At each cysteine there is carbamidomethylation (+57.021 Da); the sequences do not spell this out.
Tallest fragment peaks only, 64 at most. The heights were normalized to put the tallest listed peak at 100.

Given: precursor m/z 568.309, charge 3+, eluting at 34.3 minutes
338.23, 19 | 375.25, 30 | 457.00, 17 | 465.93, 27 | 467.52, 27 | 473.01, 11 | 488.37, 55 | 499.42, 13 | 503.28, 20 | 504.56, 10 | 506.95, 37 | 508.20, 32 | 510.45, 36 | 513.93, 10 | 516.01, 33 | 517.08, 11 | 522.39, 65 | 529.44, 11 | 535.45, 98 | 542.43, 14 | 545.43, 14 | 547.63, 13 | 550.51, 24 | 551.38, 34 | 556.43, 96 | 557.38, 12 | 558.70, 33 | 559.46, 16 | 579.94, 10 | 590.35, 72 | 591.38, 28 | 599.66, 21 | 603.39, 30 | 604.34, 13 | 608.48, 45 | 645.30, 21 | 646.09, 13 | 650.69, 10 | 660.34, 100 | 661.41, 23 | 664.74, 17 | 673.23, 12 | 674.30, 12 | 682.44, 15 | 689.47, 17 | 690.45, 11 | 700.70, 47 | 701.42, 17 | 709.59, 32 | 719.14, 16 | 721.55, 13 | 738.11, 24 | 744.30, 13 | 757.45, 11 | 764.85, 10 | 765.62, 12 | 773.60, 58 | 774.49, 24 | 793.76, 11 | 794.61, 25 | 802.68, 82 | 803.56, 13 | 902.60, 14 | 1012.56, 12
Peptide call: VGEQMKKELGDIISR
Estimated probability: 0.99
Mods: none | Molecular formula: C72H127N21O24S | Calculated mass: 1701.9084 Da | Order not shown by the fragments: G2-E3, Q4-M5, S14-R15
Explained peaks: y6 660.34 | y14 3+ 535.45 | y14 2+ 802.68 | b9 2+ 522.39 | y4 488.37 | b11 2+ 608.48 | y9 2+ 516.01 | y12 2+ 709.59 | y3 375.25 | y5 603.39 | b8 2+ 465.93 | y6 13C 661.41 | y11 2+ or a6 645.30 | y8 902.60 | y5 13C 604.34 | b13 2+ 721.55 | b14 2+ or y13-H2O 2+ 764.85 | y10 2+ 579.94

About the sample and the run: Species: Bacillus subtilis subsp. subtilis str. 168. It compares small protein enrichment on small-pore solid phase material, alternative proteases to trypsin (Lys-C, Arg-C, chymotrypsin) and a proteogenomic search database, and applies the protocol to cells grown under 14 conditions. Enzymatic digestion was performed using trypsin. Method used for fragmentation: CID. Fragment tolerance: 0.5 m/z.